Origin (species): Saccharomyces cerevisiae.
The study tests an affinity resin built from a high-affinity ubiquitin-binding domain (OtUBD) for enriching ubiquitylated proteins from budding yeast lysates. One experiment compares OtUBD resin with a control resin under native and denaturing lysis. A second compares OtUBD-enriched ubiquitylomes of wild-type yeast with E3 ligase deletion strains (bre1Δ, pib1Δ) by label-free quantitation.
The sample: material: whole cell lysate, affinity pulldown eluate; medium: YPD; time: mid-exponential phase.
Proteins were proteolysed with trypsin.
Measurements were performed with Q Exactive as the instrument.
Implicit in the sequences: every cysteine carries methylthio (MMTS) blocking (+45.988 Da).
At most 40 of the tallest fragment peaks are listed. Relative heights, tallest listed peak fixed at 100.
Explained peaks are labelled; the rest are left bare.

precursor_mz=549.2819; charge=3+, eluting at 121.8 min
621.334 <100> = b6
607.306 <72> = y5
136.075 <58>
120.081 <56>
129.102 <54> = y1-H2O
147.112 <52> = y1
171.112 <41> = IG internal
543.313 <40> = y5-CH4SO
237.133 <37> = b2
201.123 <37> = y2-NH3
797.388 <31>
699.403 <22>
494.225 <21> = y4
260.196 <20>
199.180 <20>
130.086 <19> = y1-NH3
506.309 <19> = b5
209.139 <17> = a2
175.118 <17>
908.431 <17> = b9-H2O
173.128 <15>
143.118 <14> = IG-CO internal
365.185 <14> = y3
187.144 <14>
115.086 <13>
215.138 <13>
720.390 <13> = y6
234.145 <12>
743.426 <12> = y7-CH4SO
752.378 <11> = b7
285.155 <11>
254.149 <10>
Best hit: HVIGVDMSSIIEM(ox)AK
Assignment confidence: confident
Alternative assignments: nothing close
PTMs: oxidation on M13; Molecular formula: C70H120N18O23S2; Calculated mass: 1644.8215 Da; Matched intensity: 65%; Cleavages seen: 9 of 14; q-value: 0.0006; Taxon: Saccharomyces cerevisiae; Neutral mass: 1644.824 Da